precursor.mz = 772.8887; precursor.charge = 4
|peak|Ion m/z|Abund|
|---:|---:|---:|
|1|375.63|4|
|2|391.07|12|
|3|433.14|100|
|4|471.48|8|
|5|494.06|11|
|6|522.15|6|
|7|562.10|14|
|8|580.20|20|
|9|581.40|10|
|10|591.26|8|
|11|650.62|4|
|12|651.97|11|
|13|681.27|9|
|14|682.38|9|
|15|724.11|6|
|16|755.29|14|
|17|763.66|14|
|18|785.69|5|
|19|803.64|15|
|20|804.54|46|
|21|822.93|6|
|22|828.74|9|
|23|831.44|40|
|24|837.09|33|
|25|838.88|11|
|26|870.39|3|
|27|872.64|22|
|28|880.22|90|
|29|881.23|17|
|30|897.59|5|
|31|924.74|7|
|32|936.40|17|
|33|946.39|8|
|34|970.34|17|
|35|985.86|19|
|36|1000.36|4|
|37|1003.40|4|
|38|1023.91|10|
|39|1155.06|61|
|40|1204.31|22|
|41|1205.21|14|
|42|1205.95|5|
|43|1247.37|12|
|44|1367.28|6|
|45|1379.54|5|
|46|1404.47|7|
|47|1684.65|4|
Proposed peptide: (+229.16)-FESIPDMLELDHLTVS(+79.97)GDVTFGK(+229.16)
Confidence in the match: fairly confident, 85%
Also possible: (+229.16)-FESIPDMLELDHLT(+79.97)VSGDVTFGK(+229.16), doubtful, 10%
The doubt is over which residue is modified.
Formula: C130[13C]8H217N28[15N]2O45PS | Theoretical neutral mass: 3087.5282 Da | Precursor mass error: -0.8 ppm | Backbone bonds with an ion: 9 of 22 | Source protein: UTP--glucose-1-phosphate uridylyltransferase (UGP2, Q16851) | Precursor neutral mass: 3087.526 Da
Ion assignments (best match):
  433.14 y2
  1155.06 b18²⁺
  1204.31 b19²⁺
  580.20 y3
  985.86 b15²⁺
  936.40 b14²⁺
  562.10 y3-H2O or y13³⁺
  391.07 y5²⁺
  828.74 b12²⁺
  681.27 y4
  1404.47 b10
  1205.95 b20-H3PO4²⁺
  785.69 y12²⁺
  1684.65 y13

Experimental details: Species of origin: Homo sapiens. The sample: material: liver biopsy; clinical group: chronic hepatitis C virus infection; treatment: before and after direct-acting antiviral therapy mixed in TMT plex. Spectra from Orbitrap Fusion. MS2 resolution: low (0.5 m/z tolerance).